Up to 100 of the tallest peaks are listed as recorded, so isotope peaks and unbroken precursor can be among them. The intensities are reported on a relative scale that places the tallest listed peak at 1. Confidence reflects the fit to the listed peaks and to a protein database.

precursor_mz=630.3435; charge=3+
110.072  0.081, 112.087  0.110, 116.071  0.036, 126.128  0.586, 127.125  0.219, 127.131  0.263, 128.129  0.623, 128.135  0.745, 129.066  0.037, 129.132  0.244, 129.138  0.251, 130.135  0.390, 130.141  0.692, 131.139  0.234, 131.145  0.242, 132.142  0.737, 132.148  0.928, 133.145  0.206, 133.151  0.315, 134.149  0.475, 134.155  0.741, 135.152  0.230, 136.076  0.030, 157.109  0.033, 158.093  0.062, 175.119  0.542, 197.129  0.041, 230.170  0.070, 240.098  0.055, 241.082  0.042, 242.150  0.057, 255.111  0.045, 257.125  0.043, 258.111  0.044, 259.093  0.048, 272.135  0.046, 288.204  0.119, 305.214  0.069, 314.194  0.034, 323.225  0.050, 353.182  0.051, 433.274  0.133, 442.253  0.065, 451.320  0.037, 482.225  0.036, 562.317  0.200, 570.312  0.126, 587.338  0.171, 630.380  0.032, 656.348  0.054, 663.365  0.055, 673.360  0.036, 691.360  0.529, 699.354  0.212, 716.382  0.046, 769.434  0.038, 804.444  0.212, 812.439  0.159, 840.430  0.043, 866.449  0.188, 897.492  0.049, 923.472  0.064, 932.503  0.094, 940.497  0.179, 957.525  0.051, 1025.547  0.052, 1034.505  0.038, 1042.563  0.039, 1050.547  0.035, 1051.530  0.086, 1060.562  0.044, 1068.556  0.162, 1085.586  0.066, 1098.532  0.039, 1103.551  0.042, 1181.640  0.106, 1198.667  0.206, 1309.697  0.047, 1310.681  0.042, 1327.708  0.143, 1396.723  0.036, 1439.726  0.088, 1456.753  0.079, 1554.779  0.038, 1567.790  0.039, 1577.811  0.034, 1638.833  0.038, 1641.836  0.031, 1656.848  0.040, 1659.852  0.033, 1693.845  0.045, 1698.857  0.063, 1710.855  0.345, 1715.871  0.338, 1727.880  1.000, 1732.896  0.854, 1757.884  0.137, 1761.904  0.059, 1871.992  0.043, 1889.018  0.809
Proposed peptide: [TMTpro]-QEELQQLEQQRR
Confidence in the match: 0.99
Modified residues: a TMTpro tag on the N-terminus
Elemental formula: C72[13C]7H134N24[15N]2O27
From protein: Plectin (PLEC, Q15149)
Residues: 2707-2718
Precursor neutral mass: 1888.009 Da
Peak annotations: tag reporter (132.148); prec (1889.018); tag reporter (128.135); tag reporter (134.155); tag reporter (132.142); tag reporter (130.141); tag reporter (128.129); tag reporter (126.128); y1 (175.119); b3 (691.360); tag reporter (134.149); tag reporter (130.135); tag reporter (133.151); tag reporter (127.131); tag reporter (129.138); tag reporter (129.132); tag reporter (131.145); tag reporter (131.139); tag reporter (135.152); tag reporter (127.125); b4 (804.444); y5-NH3 (699.354); y9 (1198.667); tag reporter (133.145); b2 (562.317); y7-NH3 (940.497); y4 (587.338); y8-NH3 (1068.556); y6-NH3 (812.439); y10 (1327.708); b1 (433.274); y4-NH3 (570.312); imm. R-NH3 (112.087); y9-NH3 (1181.640); b5 (932.503); y11-NH3 (1439.726); y11 (1456.753); intact tag (305.214); y8 (1085.586); y3-NH3 (442.253); y1-NH3 (158.093); a3 (663.365); y7 (957.525); y10-H2O (1309.697); y5 (716.382); b6 (1060.562); y10-NH3 (1310.681); y2-NH3 (314.194); y1-H2O (157.109)

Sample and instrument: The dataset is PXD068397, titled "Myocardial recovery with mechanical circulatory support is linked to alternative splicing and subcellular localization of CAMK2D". Taxon: Homo sapiens. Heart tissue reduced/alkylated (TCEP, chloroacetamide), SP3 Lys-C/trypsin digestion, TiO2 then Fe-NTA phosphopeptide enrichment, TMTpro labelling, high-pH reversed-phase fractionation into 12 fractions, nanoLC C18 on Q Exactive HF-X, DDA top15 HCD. Peptides were generated by digestion with trypsin. The peptides were measured on Q Exactive HF-X. The peak lists were processed by MaxQuant, which moves fragments of known charge to their 1+ m/z.